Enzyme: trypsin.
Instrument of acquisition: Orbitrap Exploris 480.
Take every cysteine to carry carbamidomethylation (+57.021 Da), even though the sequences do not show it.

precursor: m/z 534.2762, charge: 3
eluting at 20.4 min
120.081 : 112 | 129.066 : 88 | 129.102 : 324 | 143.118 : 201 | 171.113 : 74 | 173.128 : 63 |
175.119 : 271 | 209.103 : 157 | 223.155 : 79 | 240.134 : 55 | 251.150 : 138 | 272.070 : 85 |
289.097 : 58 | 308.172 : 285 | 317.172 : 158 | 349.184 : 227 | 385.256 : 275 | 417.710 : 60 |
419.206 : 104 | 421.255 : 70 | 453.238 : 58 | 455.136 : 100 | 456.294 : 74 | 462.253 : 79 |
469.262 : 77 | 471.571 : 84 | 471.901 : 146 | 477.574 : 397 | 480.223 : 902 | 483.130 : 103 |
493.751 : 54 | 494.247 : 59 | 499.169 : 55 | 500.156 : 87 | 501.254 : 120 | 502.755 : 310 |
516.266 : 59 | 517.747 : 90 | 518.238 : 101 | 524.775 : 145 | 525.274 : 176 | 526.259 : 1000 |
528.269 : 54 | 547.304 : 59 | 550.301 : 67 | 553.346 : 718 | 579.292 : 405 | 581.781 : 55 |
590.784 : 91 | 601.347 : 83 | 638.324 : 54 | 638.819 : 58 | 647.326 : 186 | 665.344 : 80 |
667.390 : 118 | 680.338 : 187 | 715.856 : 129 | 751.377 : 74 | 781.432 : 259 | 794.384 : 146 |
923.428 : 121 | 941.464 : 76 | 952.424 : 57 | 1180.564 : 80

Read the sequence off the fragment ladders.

The neutral mass of the precursor (m/z 534.2762, 3+) is 1599.807 Da.

Reading from the C-terminal end, the y series starts at water plus a proton (19.018):
y1 175.119: +156.101 = R
y3 349.184: +174.065 = possibly S + S
y4 480.223: +131.039 = M
y5 579.292: +99.069 = V
y6 680.338: +101.046 = T
y7 794.384: +114.046 = N
y8 923.428: +129.044 = E
y10 1180.564: +257.136 = possibly A + W, or E + K, or R + T (order not shown)
Interval from the last y ion to the full peptide (MH+): 420.25 = residues left unassigned

Reading the b ions from the N-terminus, with a proton (1.007) as the start:
b2 171.113: +170.106 = possibly A + V, or G + L/I (order not shown)
b3 308.172: +137.059 = H
b4 421.255: +113.083 = L/I
b5 550.301: +129.046 = E

Joining the ladders at b 550.301 and y 923.428: 128.09 = K

These singly charged ions give only part of the sequence: [170.106 Da]HLEKENTVM[174.065 Da]R. Each L may be isoleucine.

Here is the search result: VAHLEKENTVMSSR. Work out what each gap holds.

170.106 Da is VA, whose residues add up to 170.106.
174.065 Da is SS, whose residues add up to 174.064.
Peptide mass: 1599.804 Da (calculated).

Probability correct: 99%
Peak labels:
| m/z | ion |
|---|---|
| 526.259 | y(9)^2 |
| 480.223 | y(4) |
| 579.292 | y(5) |
| 477.574 | y(12)^3 |
| 308.172 | b(3) |
| 175.119 | y(1) |
| 349.184 | y(3) |
| 143.118 | a(2) |
| 680.338 | y(6) |
| 647.326 | y(11)^2 |
| 209.103 | internal AH |
| 794.384 | y(7) |
| 251.150 | internal HL |
| 715.856 | y(12)^2 |
| 923.428 | y(8) |
| 501.254 | y(13)^3 |
| 590.784 | y(10)^2 |
| 517.747 | y(9)-NH3^2 |
| 1180.564 | y(10) |
| 223.155 | internal HL-CO |
| 751.377 | y(13)^2 |
| 171.113 | b(2) |
| 421.255 | b(4) |
| 550.301 | b(5) |
| 638.819 | y(11)-NH3^2 |
| 581.781 | y(10)-H2O^2 |
| 638.324 | y(11)-H2O^2 |
| 528.269 | parent-H2O^3 |
Probable second peptide in the scan: QCNNPAPLR [z=2] - b(2) 289.097, y(3) 385.256, y(4) 456.294, y(5) 553.346, y(6) 667.390, y(7) 781.432, y(8) 941.464